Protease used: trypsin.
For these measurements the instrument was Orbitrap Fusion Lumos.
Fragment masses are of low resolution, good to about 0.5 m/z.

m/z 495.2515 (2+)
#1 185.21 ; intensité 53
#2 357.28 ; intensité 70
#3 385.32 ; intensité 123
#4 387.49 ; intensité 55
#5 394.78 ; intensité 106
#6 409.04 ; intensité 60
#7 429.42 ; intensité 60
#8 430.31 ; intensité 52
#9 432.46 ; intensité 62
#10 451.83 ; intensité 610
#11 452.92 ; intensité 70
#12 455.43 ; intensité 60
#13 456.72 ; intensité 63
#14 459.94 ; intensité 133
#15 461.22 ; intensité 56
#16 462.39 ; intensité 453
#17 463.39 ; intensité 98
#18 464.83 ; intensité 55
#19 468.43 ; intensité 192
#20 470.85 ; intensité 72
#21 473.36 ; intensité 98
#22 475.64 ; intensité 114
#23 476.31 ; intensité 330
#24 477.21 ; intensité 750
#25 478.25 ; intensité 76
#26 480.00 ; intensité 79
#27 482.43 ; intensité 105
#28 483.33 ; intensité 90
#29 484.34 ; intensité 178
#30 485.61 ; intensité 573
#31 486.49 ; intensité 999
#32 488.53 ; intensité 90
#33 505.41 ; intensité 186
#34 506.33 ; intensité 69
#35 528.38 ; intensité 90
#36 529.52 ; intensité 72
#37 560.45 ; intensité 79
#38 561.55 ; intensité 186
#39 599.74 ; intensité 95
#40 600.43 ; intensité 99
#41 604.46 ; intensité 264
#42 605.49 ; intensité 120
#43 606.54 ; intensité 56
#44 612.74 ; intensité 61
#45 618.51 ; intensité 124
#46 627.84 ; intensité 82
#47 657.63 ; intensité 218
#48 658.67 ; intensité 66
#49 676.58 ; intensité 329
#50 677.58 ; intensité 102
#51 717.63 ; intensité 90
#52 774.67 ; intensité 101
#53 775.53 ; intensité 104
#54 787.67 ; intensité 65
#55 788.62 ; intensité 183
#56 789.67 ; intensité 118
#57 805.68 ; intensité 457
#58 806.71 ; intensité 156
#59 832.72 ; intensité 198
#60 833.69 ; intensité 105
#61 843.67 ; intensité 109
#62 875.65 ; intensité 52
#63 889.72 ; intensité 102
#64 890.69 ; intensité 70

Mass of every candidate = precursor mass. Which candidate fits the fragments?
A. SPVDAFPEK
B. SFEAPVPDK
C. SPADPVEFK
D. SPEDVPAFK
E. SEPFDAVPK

SPEDVPAFK, candidate D. Matches among the b and y ions: 4 for A, 2 for B, 5 for C, 9 for D and 6 for E.

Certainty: firm
Matched peaks: y4 462.39 | y5 +V 561.55 | y6 +D 676.58 | y7 +E 805.68 | y8++ +P 451.83 | b2 +SP 185.21 | b4 +ED 429.42 | b5 +V 528.38 | b8 +PAF 843.67 | y7-H2O 787.67 | y7-NH3 788.62 | prec-H2O++ 486.49 | y4 isotope 463.39 | y6 isotope 677.58 | y7-NH3 isotope 789.67 | y7 isotope 806.71